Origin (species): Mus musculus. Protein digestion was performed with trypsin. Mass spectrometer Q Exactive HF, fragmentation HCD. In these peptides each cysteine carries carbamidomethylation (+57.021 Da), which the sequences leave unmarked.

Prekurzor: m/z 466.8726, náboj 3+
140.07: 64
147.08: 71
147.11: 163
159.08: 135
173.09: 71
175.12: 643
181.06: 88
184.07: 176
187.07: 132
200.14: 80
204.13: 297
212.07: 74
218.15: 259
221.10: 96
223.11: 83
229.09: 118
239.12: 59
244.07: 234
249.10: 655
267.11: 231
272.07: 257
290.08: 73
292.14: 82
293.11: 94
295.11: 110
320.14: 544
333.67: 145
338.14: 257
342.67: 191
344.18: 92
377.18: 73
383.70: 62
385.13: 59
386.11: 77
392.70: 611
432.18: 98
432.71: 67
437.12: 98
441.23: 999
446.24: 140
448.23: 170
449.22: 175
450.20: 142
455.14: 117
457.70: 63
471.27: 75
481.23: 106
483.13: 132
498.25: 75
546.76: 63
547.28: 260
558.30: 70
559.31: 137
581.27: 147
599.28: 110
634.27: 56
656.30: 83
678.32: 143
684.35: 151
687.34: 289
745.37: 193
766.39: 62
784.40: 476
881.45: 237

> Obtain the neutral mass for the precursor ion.
Neutral mass: 1397.596 Da; formula: (m/z − 1.00728) × 3.

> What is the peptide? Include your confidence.
ECNNPPPRDDGK
Reliability: very high

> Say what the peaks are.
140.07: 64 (unknown)
147.08: 71 (unknown)
147.11: 163 (y1)
159.08: 135 (unknown)
173.09: 71 (unknown)
175.12: 643 (unknown)
181.06: 88 (unknown)
184.07: 176 (unknown)
187.07: 132 (unknown)
200.14: 80 (unknown)
204.13: 297 (y2)
212.07: 74 (unknown)
218.15: 259 (unknown)
221.10: 96 (unknown)
223.11: 83 (unknown)
229.09: 118 (unknown)
239.12: 59 (unknown)
244.07: 234 (unknown)
249.10: 655 (unknown)
267.11: 231 (unknown)
272.07: 257 (b2-H2O)
290.08: 73 (b2)
292.14: 82 (unknown)
293.11: 94 (unknown)
295.11: 110 (unknown)
320.14: 544 (unknown)
333.67: 145 (unknown)
338.14: 257 (unknown)
342.67: 191 (unknown)
344.18: 92 (y6^2)
377.18: 73 (unknown)
383.70: 62 (y7-H2O^2)
385.13: 59 (unknown)
386.11: 77 (b3-H2O)
392.70: 611 (y7^2)
432.18: 98 (unknown)
432.71: 67 (unknown)
437.12: 98 (unknown)
441.23: 999 (y8^2)
446.24: 140 (unknown)
448.23: 170 (unknown)
449.22: 175 (unknown)
450.20: 142 (unknown)
455.14: 117 (unknown)
457.70: 63 (unknown)
471.27: 75 (unknown)
481.23: 106 (unknown)
483.13: 132 (unknown)
498.25: 75 (y9^2)
546.76: 63 (y10-NH3^2)
547.28: 260 (unknown)
558.30: 70 (unknown)
559.31: 137 (unknown)
581.27: 147 (int(PPRDD))
599.28: 110 (unknown)
634.27: 56 (unknown)
656.30: 83 (unknown)
678.32: 143 (int(PPPRDD))
684.35: 151 (unknown)
687.34: 289 (y6)
745.37: 193 (unknown)
766.39: 62 (y7-H2O)
784.40: 476 (y7)
881.45: 237 (y8)

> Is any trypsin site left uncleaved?
Yes, 1; the enzyme did not cut after R8.

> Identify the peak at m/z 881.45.
The ion at m/z 881.45 is y8, corresponding to the last 8 residues (PPPRDDGK), charge 1+.